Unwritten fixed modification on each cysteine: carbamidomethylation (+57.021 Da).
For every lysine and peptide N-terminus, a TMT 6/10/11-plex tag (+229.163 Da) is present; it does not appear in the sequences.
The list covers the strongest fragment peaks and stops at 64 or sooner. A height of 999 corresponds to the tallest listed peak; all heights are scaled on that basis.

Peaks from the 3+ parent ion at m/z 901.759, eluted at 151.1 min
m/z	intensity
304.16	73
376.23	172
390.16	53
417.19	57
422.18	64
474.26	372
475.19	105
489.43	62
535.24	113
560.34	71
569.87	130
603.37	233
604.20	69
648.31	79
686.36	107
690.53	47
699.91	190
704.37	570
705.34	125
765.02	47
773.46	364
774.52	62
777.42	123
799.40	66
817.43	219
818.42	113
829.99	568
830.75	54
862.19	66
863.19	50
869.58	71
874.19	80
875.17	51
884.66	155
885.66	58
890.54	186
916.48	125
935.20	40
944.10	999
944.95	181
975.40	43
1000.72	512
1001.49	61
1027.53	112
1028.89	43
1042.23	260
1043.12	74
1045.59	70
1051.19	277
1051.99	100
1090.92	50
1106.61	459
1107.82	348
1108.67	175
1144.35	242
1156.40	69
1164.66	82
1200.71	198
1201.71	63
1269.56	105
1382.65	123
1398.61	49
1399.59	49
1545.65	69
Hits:
- NSEGDENYMEFLEVLTEGLER: 0.99
Mods: only the fixed ones
Chemical formula: C113[13C]4H180N27[15N]O43S
Explained intensity: 70%
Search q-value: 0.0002
Protein: Solute carrier family 12 member 4 (SLC12A4, Q9UP95)
Residues: 1049-1069
Peak identities: y2 (304.16), y3 (417.19), y4 (474.26), y4 iso1 (475.19), b3 (560.34), b8^2 (569.87), y5 (603.37), y5 iso1 (604.20), y6-18 (686.36), b10^2 (699.91), y6 (704.37), y6 iso1 (705.34), b11^2 (773.46), y7-18 (799.40), y7 (817.43), y7 iso1 (818.42), b12^2 (829.99), y8 (916.48), b14^2 (944.10), b7 (975.40), b15^2 (1000.72), y9-18 (1027.53), b16-18^2 (1042.23), y9 (1045.59), b16^2 (1051.19), b17-18^2 (1106.61), b18^2 (1144.35), b19^2 (1200.71), b9 (1269.56), b10 (1398.61), b10 iso1 (1399.59), b11 (1545.65)

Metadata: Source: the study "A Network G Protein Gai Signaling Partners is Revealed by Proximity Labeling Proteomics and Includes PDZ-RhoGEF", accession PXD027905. The sample originates from Homo sapiens. The proteins were cleaved with trypsin. The measurements used Orbitrap Fusion as the mass spectrometer and CID for fragmentation. Fragment tolerance: 0.5 m/z.